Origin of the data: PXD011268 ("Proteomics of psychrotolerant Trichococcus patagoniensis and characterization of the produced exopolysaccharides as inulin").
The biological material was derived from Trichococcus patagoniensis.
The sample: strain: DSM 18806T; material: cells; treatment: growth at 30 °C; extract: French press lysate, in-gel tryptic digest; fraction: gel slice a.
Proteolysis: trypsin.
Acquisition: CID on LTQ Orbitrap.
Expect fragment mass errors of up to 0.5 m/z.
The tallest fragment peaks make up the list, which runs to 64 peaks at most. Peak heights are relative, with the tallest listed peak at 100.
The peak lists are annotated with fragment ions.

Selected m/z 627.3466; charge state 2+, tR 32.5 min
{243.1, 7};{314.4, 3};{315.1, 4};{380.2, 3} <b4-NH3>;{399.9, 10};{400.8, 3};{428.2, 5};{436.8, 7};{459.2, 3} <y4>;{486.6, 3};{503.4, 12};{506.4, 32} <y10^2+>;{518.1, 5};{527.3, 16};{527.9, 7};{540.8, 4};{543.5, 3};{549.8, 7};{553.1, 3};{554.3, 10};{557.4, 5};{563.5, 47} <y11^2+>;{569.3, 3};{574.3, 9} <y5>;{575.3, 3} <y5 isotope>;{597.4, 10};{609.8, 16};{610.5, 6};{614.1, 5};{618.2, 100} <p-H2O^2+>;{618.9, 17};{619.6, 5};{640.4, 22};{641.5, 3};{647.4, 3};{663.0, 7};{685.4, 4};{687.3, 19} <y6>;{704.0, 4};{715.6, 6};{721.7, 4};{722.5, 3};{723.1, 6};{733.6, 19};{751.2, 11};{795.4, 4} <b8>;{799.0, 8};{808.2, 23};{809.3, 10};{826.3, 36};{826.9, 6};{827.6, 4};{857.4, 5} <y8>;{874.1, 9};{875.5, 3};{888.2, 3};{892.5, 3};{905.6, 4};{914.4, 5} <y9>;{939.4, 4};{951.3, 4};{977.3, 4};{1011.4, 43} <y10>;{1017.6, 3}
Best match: QNPGGLLDQALK (prob. 99%)
Chemical formula: C54H92N16O18
Error: +0.9 ppm
Cleavages seen: 7 of 11
Protein: Carboxyl-terminal processing protease (C8U37_10811, A0A2T5IKU0)
Taxon: Trichococcus patagoniensis
Observed mass: 1252.679 Da
Order not fixed by the main ion series: G5-L6, Q9-K12